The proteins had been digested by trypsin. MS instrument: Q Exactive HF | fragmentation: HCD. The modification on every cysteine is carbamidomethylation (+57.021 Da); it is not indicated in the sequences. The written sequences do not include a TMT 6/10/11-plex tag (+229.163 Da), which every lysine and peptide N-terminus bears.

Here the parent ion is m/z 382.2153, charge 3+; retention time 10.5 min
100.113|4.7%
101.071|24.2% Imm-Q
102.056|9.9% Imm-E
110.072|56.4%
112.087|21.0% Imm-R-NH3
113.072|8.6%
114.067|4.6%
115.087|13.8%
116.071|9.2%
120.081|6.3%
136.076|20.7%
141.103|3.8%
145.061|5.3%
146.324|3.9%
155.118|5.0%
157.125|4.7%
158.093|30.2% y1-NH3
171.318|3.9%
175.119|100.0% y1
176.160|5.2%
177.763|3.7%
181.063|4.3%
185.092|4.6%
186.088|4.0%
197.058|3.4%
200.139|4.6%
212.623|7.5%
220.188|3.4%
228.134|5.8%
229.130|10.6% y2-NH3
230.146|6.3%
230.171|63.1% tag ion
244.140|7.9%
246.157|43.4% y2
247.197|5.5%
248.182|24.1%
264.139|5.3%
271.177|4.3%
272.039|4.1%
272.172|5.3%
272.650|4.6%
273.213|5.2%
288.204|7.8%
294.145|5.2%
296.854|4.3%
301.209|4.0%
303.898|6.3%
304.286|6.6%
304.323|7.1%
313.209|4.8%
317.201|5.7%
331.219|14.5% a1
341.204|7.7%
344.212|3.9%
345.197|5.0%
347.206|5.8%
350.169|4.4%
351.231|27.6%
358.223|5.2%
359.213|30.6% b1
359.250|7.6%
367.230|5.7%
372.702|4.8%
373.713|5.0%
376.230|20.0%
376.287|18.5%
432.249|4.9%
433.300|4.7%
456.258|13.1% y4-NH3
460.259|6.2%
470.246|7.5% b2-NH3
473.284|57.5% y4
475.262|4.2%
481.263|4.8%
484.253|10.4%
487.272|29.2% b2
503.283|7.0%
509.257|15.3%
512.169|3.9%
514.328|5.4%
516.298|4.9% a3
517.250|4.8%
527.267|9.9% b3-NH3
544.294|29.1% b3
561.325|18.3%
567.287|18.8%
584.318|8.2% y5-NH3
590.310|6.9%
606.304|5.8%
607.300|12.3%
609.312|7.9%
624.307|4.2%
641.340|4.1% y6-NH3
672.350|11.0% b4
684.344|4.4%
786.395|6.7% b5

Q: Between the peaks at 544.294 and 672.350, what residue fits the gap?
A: The gap equals 128.056 and corresponds to glutamine (Q), which has a residue mass of 128.059.

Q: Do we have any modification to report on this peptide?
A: No, none to report.

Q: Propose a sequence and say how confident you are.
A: EQGQNLAR
Probability correct: 99%
Alternatives: -